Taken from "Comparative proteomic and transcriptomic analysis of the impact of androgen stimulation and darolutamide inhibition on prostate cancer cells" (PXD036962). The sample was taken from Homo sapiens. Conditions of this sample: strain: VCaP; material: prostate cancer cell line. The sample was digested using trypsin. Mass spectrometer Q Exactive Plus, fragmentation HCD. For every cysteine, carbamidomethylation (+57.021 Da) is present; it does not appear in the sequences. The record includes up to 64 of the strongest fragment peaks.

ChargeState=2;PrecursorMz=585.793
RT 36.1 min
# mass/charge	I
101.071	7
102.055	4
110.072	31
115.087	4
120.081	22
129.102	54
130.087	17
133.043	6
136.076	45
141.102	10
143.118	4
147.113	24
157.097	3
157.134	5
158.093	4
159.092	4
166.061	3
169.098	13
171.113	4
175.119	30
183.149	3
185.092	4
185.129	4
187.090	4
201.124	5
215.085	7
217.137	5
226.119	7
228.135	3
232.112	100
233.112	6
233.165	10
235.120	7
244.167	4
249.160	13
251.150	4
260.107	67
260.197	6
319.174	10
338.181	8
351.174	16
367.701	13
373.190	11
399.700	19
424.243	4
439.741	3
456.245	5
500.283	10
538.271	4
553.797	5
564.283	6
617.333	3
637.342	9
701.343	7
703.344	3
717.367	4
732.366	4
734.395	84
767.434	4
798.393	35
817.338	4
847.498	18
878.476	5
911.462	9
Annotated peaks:
y1: 175.119
y4: 564.283
y5: 701.343
y5^2: 351.174
y6: 798.393
y6^2: 399.700
y7^2: 456.245
b2: 260.107
b3: 373.190
y1-17: 158.093
y4-64: 500.283
y5-64: 637.342
y5-64^2: 319.174
y6-64: 734.395
y6-64^2: 367.701
y7-64^2: 424.243
a1: 133.043
a2: 232.112
precursor-64^2: 553.797
internal PH: 235.120
immonium E: 102.055
immonium H: 110.072
Putative peptide: CVLPHM(ox)IER [99%]
Chemical formula: C49H83N15O14S2; Theoretical neutral mass: 1169.5685 Da; From protein: Dehydrogenase/reductase SDR family member 7 (DHRS7, Q9Y394); Protein positions: 172-180; Taxon: Homo sapiens; Observed mass: 1169.571 Da; Order not shown by the fragments: C1-V2, M6-E8